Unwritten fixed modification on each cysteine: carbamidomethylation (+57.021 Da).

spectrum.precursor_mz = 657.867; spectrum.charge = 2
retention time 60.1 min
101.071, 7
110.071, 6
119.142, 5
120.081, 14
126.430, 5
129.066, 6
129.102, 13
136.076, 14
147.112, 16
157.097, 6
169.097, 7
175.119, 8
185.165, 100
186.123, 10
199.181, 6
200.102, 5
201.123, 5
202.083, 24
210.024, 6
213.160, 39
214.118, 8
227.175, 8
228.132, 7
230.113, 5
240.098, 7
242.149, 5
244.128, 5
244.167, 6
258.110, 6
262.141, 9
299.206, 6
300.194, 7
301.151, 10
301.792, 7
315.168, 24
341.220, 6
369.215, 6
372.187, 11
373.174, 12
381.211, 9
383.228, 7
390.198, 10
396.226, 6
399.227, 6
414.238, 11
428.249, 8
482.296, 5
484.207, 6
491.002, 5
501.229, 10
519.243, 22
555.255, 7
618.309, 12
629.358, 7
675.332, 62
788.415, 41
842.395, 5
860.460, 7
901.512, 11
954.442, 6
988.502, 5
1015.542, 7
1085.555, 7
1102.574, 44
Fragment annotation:
mz,ion
101.07,Imm-Q
129.10,y1-18
147.11,y1
157.10,internal-GV
185.17,a2
199.18,internal-LL-28
202.08,internal-SN
213.16,b2
227.18,internal-LL
230.11,internal-EQ-28
240.10,internal-EQ-18
244.13,y2-18
258.11,internal-EQ
262.14,y2
300.19,b3
301.15,internal-VSN
315.17,internal-SNL
341.22,internal-NLL
372.19,y3-18
373.17,y3-17
390.20,y3
396.23,b4-18
399.23,internal-LGVE
414.24,b4
428.25,internal-SNLL
501.23,y4-18
519.24,y4
618.31,y5
675.33,y6
788.42,y7
1015.54,y9
1085.56,y10-17
1102.57,y10
Candidate: IVSNLLGVEQDK (prob. 99%)
Chemical formula: C57H99N15O20; Monoisotopic mass: 1313.7191 Da; Matched intensity: 72%; Protein: Steroid hormone receptor ERR2 (Esrrb, Q61539); Residues: 212-223; Protein's organism: Mus musculus; Measured neutral mass: 1313.719 Da; Residues the ladder does not order: I1-V2

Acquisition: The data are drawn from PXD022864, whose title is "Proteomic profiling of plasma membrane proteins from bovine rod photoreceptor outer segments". The study's record names Bos taurus and Mus musculus. Recorded for this sample: material: retina serial section; section number: 5. Protein digestion was performed with trypsin. The instrument in this experiment was Q Exactive HF; ions were fragmented by HCD.